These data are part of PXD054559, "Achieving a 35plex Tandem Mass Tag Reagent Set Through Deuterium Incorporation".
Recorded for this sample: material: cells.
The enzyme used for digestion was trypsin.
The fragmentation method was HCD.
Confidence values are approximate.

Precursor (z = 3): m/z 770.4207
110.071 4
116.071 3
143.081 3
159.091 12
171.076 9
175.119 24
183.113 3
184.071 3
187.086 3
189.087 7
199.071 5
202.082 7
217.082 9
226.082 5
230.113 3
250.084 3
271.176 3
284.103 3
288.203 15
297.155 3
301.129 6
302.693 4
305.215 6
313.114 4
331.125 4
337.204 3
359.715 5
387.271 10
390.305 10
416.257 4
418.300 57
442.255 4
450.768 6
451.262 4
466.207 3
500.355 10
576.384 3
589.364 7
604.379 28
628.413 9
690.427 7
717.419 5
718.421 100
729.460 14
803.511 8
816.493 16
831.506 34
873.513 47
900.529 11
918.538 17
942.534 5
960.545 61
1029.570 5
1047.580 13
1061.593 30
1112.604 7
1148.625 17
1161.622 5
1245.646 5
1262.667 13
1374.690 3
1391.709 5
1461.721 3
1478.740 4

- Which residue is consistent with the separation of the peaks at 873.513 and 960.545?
  Here the gap is 87.032, a match for serine (S) with its residue mass of 87.032.

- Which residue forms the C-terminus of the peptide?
  Arginine (R)

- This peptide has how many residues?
  It contains 18 residues.

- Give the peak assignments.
  175.12 (y1), 288.20 (y2), 387.27 (y3), 500.36 (y4), 628.41 (y5), 729.46 (y6), 816.49 (y7), 873.51 (y8), 960.55 (y9), 1061.59 (y10), 1148.63 (y11), 1262.67 (y12), 1391.71 (y13), 1478.74 (y14), 418.30 (b1), 604.38 (b2), 718.42 (b3), 831.51 (b4), 918.54 (b5), 1047.58 (b6), 1161.62 (b7), 271.18 (y2-17), 942.53 (y9-18), 1245.65 (y12-17), 1374.69 (y13-17), 1461.72 (y14-17), 900.53 (b5-18), 1029.57 (b6-18), 390.31 (a1), 576.38 (a2), 690.43 (a3), 803.51 (a4), 171.08 (int(ST-18)), 184.07 (int(NS-18)), 189.09 (int(ST)), 199.07 (int(SE-18)), 202.08 (int(NS)), 217.08 (int(SE)), 230.11 (int(TQ)), 301.13 (int(WN)), 313.11 (int(SEN-18)), 331.13 (int(SEN)), 159.09 (immonium W), 305.22 (tag ion)

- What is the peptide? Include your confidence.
  - (+304.21)-IWNLSENSTSGSTQLVLR (secure, 99%)

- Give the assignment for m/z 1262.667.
  mz=1262.667; ion=y12; description=the last 12 residues (NSTSGSTQLVLR), charge 1+

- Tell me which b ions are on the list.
  b1, b2, b3, b4, b5, b6 and b7.

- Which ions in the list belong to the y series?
  y1, y2, y3, y4, y5, y6, y7, y8, y9, y10, y11, y12, y13 and y14.

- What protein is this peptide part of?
  F-box-like/WD repeat-containing protein TBL1XR1 (TBL1XR1, Q9BZK7), residues 195 to 212.